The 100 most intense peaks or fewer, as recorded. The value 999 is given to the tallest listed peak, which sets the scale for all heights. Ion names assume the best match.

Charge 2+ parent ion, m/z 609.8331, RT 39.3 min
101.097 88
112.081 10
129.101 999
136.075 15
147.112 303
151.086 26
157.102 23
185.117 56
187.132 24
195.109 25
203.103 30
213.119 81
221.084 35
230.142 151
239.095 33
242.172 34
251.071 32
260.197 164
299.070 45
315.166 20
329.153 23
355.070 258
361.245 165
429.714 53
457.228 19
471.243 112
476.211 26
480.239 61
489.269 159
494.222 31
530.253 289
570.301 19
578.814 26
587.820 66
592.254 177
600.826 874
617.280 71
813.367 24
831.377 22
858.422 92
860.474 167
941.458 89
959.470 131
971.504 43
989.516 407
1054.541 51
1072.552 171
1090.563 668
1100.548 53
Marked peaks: 147.112: y1+ +K | 260.197: y2+ +L | 361.245: y3+ +T | 860.474: y7+ | 989.516: y8+ +E | 1090.563: y9+ +T | 617.280: b5+ | 858.422: b7+ +IQ | 429.714: b7++ | 959.470: b8+ +T | 480.239: b8++ | 1072.552: b9+ +L | 129.101: y1-H2O+ | 971.504: y8-H2O+ | 941.458: b8-H2O+ | 1054.541: b9-H2O+ | 600.826: precursor-H2O++
Candidates, best first:
* KTEEEIQTLK (prob. 99%)
Modified residues: none
Precursor error: +1.1 ppm
Backbone bonds with an ion: 7 of 9
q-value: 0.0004
From protein: TPD52 like 1 (HPBE_LOCUS11475, A0A3P8CKQ9)
Residues: 31-40
Species: Heligmosomoides polygyrus
Measured neutral mass: 1217.652 Da

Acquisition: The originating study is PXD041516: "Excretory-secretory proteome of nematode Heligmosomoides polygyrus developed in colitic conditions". The sample comes from Heligmosomoides polygyrus bakeri. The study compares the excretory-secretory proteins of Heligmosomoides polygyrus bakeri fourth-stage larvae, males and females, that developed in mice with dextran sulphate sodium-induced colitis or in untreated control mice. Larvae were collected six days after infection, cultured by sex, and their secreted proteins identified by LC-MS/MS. The sample: material: excretory-secretory products; time: L4 stage (6 days post infection). Cleaved with trypsin. Instrument = LTQ Orbitrap Elite.